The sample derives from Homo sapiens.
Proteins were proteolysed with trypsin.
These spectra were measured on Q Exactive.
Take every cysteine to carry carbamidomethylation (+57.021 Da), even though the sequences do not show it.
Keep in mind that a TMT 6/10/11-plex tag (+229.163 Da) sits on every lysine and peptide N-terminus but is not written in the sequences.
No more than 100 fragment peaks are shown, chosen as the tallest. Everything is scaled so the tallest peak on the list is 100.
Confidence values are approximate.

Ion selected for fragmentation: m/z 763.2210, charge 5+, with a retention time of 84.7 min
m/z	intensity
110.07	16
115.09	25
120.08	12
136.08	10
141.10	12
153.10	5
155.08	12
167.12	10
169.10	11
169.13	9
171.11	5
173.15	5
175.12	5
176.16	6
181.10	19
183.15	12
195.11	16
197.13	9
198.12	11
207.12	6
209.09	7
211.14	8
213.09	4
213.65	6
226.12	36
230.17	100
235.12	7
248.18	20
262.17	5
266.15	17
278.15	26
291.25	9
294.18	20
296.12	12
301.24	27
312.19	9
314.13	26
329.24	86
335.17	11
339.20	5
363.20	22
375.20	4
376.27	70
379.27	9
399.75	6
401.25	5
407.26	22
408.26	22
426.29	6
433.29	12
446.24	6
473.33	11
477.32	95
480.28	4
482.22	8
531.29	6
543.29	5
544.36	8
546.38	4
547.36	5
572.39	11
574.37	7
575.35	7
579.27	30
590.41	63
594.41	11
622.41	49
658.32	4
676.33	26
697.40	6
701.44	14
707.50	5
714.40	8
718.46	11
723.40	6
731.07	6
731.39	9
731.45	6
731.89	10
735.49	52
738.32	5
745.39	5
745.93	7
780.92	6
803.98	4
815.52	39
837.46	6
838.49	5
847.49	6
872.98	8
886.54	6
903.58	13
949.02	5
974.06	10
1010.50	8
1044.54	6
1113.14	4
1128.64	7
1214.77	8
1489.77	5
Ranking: {"VPPVLPAPLTPHGTSPVGPPT(+79.97)PPPAPTDPQLTK": "75%", "VPPVLPAPLTPHGTS(+79.97)PVGPPTPPPAPTDPQLTK": "20%"}
Same sequence; the site is what is uncertain.
Source protein: Centrosomal protein of 170 kDa protein B (CEP170B, Q9Y4F5)
Protein positions: 522-554
Marked peaks for the leading candidate: imm. H 110.07 | int PA-CO 141.10 | int GP 155.08 | int PP-CO 167.12 | int PA 169.10 | int PV-CO 169.13 | int LP-CO 183.15 | int PP 195.11 | int PV 197.13 | int PQ-CO 198.12 | int PH-CO 207.12 | int LP 211.14 | int DP 213.09 | int PQ 226.12 | whole tag 230.17 | int PH 235.12 | int PAP 266.15 | int PPV 294.18 | int PTD-H2O 296.12 | a1 301.24 | int PLT 312.19 | int PTD 314.13 | b1 329.24 | int PQL 339.20 | int PPPA 363.20 | y1 376.27 | y5-NH3++ 399.75 | int PPVL 407.26 | y5++ 408.26 | b2 426.29 | y2 477.32 | int PAPLT 480.28 | int PAPTD 482.22 | y3-H2O 572.39 | int PPVLPA 575.35 | int PPAPTD 579.27 | y3 590.41 | a4 594.41 | b4 622.41 | y11++ 697.40 | y4-NH3 701.44 | a5 707.50 | y4 718.46 | b5 735.49 | b14++ 803.98 | y5 815.52 | b15-H2O++ 838.49 | b15++ 847.49 | b7 903.58 | b18++ 974.06 | y8 1128.64 | b10 1214.77